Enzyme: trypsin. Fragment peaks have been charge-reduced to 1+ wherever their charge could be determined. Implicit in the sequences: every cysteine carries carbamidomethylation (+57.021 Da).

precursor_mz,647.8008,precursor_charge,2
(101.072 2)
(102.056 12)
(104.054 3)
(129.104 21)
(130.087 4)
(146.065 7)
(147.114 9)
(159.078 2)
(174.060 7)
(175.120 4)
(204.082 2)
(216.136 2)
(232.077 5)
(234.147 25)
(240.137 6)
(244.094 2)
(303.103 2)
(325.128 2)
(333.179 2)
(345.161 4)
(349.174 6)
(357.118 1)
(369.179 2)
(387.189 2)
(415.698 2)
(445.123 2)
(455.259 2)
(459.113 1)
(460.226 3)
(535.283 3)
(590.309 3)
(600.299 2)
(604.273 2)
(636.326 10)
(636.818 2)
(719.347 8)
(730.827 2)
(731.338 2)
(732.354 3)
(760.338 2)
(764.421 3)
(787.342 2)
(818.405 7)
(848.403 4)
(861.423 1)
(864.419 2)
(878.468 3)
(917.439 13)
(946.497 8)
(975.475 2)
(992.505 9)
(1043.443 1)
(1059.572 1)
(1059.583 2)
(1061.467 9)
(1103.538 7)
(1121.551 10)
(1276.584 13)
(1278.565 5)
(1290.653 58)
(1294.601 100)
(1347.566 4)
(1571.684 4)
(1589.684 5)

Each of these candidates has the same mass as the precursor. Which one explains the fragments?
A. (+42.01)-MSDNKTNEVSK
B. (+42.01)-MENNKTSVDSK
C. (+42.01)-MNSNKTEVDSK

(B)
Matching the b and y ions to the spectrum gives 5 for A, 12 for B and 6 for C.

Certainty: very high, 99%
Peaks accounted for: Imm-E 102.056, Imm-M 104.054, y1-18 129.104, y1-17 130.087, a1 146.065, y1 147.114, b1 174.060, y2-18 216.136, y2 234.147, b2 303.103, y3 349.174, y5 535.283, y6 636.326, b6 760.338, y7 764.421, y8 878.468, y9-17 975.475, y9 992.505, b9 1061.467, y10-18 1103.538, y10 1121.551, p 1294.601